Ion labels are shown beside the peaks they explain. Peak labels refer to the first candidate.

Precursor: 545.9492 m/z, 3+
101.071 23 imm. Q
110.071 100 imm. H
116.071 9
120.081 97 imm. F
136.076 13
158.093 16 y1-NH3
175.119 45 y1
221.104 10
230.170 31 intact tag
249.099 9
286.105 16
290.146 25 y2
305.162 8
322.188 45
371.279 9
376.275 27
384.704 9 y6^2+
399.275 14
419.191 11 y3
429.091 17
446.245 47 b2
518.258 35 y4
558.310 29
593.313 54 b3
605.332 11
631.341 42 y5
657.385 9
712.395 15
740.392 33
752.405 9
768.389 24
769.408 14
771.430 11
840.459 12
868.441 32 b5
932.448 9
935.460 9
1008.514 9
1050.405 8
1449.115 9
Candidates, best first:
1. (+229.16)-TDFFQHLVEDR | 99%
Modified residues: a TMT 6/10/11-plex tag on the N-terminus; Formula: C71[13C]4H111N18[15N]O22; Mass error: +0.1 ppm; Cleavages seen: 8 of 10; Source protein: SEC24 homolog B, COPII coat complex component (Sec24b, A0ABK0LR69); Protein's organism: Rattus norvegicus

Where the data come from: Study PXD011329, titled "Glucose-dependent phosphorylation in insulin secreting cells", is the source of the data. Organism: Rattus norvegicus. Recorded for this sample: strain: INS-1E; material: cell lysate; medium: Krebs-Ringer bicarbonate HEPES buffer; multiplexed conditions: high glucose 16.7 mM and low glucose 2.5 mM at 5, 30 and 60 min. enzyme=trypsin. Measured on LTQ Orbitrap Elite.